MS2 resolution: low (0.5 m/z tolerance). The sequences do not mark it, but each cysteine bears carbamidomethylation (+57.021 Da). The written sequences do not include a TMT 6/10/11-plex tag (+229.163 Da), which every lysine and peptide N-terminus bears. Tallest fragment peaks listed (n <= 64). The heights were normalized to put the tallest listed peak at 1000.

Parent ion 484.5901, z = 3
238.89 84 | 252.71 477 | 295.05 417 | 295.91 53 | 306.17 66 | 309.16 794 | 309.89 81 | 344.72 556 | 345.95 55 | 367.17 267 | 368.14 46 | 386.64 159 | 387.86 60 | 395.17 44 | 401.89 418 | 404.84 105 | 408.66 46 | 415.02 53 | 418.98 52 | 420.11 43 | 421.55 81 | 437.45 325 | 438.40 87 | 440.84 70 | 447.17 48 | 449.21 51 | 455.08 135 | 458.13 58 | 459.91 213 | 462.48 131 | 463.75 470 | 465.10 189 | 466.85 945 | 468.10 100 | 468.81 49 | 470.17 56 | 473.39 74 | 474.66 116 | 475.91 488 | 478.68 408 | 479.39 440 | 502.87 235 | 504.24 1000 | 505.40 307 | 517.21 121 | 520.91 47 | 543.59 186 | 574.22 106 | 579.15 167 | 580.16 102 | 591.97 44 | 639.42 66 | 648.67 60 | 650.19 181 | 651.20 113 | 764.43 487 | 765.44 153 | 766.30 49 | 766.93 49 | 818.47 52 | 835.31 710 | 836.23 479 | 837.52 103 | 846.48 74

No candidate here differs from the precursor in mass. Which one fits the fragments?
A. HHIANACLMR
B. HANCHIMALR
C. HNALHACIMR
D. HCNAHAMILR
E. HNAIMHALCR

A
b and y ions matched to peaks: 18 for A, 4 for B, 11 for C, 4 for D and 5 for E.

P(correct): 99%
Annotated peaks: 252.71 -> b2^2+ | 306.17 -> y2 | 309.16 -> b3^2+ | 344.72 -> b4^2+ | 367.17 -> b1 | 368.14 -> b1 13C | 401.89 -> b5^2+ | 437.45 -> b6^2+ | 474.66 -> y8^2+ | 478.68 -> precursor-H2O^3+ | 504.24 -> b2 | 505.40 -> b2 13C | 517.21 -> b7^2+ | 543.59 -> y9^2+ | 574.22 -> b8^2+ | 579.15 -> y4 | 639.42 -> b9^2+ | 650.19 -> y5 | 764.43 -> y6 | 765.44 -> y6 13C | 835.31 -> y7 | 836.23 -> y7 13C